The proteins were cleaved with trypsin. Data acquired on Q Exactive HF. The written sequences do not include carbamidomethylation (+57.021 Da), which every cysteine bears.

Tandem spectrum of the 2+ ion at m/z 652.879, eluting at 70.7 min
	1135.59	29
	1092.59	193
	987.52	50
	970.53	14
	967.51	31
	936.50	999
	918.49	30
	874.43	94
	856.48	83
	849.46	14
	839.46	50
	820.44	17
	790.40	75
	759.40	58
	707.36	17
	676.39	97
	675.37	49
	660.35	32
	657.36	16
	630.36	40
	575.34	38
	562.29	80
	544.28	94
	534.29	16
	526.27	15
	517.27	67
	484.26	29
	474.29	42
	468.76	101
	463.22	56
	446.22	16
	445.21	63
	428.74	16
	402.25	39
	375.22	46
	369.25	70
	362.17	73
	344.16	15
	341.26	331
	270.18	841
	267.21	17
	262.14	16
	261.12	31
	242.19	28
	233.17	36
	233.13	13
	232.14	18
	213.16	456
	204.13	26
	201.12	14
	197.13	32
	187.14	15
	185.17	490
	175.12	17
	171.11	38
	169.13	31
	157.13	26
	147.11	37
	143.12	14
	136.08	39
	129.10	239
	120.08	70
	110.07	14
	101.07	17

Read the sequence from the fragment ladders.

The neutral mass calculated from the precursor m/z 652.879 and charge 2+ is 1303.743 Da.

y series, read from the C-terminus, starting from water plus a proton (19.018):
y1 147.11: +128.09 = K
y2 262.14: +115.03 = D
y3 375.22: +113.08 = L/I
y4 474.29: +99.07 = V
y5 575.34: +101.05 = T
y6 676.39: +101.05 = T
y7 839.46: +163.07 = Y
y8 936.50: +97.04 = P
y ion 1092.59: +156.09 = a gap that may be R, or G + V (this step gives no order)
Final y -> MH+: 212.16 = a gap that may be L/I + V (this step gives no order)

b ladder, starting at 1.007 for a proton, read from the N-terminus:
b2 213.16: +212.15 = a gap that may be L/I + V (this step gives no order)
b3 270.18: +57.02 = G
b4 369.25: +99.07 = V

From these steps alone: <212.15>GVPYTTVLDK. Mass does not tell L from I, so L stands for either.

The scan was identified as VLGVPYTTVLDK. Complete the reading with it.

Gap 212.15 -> VL (212.152)
The peptide's calculated mass is 1303.739 Da.

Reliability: 0.99
Annotated peaks:
- 129.10: y1-H2O
- 136.08: immonium Y
- 143.12: LG-CO internal
- 147.11: y1
- 169.13: VP-CO internal
- 171.11: LG internal
- 185.17: a2
- 197.13: VP internal
- 201.12: TV internal
- 213.16: b2
- 233.13: PY-CO internal
- 242.19: a3
- 261.12: PY internal
- 262.14: y2
- 270.18: b3
- 341.26: a4
- 344.16: PYT-H2O internal
- 362.17: PYT internal
- 369.25: b4
- 375.22: y3
- 463.22: PYTT internal
- 468.76: y8^2
- 474.29: y4
- 562.29: PYTTV internal
- 575.34: y5
- 675.37: PYTTVL internal
- 676.39: y6
- 839.46: y7
- 918.49: y8-H2O
- 936.50: y8
- 1092.59: y10